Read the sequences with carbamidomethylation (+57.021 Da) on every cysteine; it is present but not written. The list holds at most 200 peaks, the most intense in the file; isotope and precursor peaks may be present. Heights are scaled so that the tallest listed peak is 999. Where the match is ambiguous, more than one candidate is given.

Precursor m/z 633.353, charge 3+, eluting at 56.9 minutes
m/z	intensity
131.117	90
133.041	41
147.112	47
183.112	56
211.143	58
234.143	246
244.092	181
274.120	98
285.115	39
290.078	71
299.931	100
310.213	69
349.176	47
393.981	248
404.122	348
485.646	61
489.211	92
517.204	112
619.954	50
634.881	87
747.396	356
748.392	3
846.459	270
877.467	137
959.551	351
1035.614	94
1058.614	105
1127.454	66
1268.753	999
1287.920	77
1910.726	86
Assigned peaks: 133.04: imm. C(cam), 147.11: y1, 211.14: internal-IP, 234.14: y2, 244.09: internal-EN, 274.12: b2, 290.08: internal-CE, 310.21: internal-PIV, 404.12: internal-CEN, 489.21: a4, 517.20: b4, 747.40: y7, 846.46: y8, 959.55: y9, 1058.61: y10, 1268.75: y12
Match: ICENIPIVLVGNKVDSK, 0.99
Elemental formula: C83H144N22O26S
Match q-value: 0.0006
From protein: GTP-binding nuclear protein (ran_A14, Q3SDI8)
Protein's organism: Paramecium tetraurelia

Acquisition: The sample was taken from Paramecium tetraurelia. The proteins underwent trypsin digestion. Analysis was carried out on timsTOF Pro 2.